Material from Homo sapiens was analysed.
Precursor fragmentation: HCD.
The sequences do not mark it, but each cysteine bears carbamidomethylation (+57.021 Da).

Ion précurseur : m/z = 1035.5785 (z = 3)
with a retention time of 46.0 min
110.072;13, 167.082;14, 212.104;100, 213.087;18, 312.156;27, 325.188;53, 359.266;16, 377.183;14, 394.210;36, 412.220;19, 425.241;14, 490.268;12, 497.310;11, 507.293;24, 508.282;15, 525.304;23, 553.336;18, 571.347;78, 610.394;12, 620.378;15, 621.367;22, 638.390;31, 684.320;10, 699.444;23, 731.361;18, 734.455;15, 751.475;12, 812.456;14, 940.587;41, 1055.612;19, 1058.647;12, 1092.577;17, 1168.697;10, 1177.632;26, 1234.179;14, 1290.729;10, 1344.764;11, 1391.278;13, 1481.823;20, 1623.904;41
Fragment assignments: y3 +VIK 359.27; y5 +PD 571.35; y6 +K 699.44; y8 +LQ 940.59; y9 +D 1055.61; y10 +L 1168.70; y14 1623.90; y14++ 812.46; y19++ 1092.58; y21++ +GI 1177.63; y22++ +L 1234.18; y23++ +L 1290.73; b2 +PN 212.10; b3 +L 325.19; b4 +S 412.22; b5 +L 525.30; b6 +L 638.39; b7 +L 751.48; b10 +GIH 1058.65; b13 +SAQ 1344.76; b14 +H 1481.82; y5-H2O 553.34; b4-H2O 394.21; b5-H2O 507.29; b5-NH3 508.28; b6-H2O 620.38; b6-NH3 621.37; b7-NH3 734.46; a5 497.31; a6 610.39; internal PD 213.09; internal PDV 312.16; internal PDVI 425.24; internal PETQLD 684.32; Imm-H 110.07
Matches:
* PNLSLLLGIHSAQHPETQLDLQKPDVIK: very high
Modified residues: none | Matched intensity: 92% | Backbone bonds with an ion: 16 of 27 | From protein: Centrosomal protein of 85 kDa (CEP85, Q6P2H3) | Neutral mass: 3103.714 Da | Residues the ladder does not order: P1-N2, G8-I9, S11-Q13, P15-Q18, L21-Q22, P24-D25, V26-K28